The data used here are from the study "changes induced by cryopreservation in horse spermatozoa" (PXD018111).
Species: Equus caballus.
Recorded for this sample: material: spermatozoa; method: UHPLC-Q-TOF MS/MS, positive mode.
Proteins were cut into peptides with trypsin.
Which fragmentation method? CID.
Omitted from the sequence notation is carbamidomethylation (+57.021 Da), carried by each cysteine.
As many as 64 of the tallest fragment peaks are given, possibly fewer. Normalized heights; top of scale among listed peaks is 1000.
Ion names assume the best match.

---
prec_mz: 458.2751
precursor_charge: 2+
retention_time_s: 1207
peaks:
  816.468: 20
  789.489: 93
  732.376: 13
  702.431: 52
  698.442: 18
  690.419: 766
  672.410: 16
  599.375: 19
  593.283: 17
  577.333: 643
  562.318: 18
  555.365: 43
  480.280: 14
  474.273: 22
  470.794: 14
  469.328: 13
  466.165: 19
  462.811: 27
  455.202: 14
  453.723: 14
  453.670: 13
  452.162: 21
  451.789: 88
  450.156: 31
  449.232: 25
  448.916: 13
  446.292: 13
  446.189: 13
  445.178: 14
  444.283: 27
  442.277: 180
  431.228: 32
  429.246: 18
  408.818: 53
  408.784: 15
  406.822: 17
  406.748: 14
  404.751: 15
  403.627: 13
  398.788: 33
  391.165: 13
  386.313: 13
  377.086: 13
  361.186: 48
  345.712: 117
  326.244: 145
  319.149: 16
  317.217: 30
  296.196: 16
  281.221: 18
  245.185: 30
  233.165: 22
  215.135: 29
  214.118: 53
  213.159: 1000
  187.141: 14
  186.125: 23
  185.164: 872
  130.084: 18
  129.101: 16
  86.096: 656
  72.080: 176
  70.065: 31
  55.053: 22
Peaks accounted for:
m/z 442.277: y_4
m/z 555.365: y_5
m/z 702.431: y_6
m/z 816.468: y_7
m/z 214.118: b_2
m/z 361.186: b_3
m/z 474.273: b_4
m/z 186.125: a_2
m/z 70.065: imm P
m/z 72.080: imm V
m/z 86.096: imm L/I
Suggested sequence: VNFIPGLR
Assignment confidence: highly likely, 90%
Competing matches: none
Modifications: none
Molecular formula: C43H70N12O10
Mass error: +2.0 ppm
Explained intensity: 22%
Cleavages seen: 4 of 7
Source protein: Pyruvate dehydrogenase E1 component subunit alpha (PDHA2, A0A5F5PZG6)
Residues: 295-302
Species: Equus caballus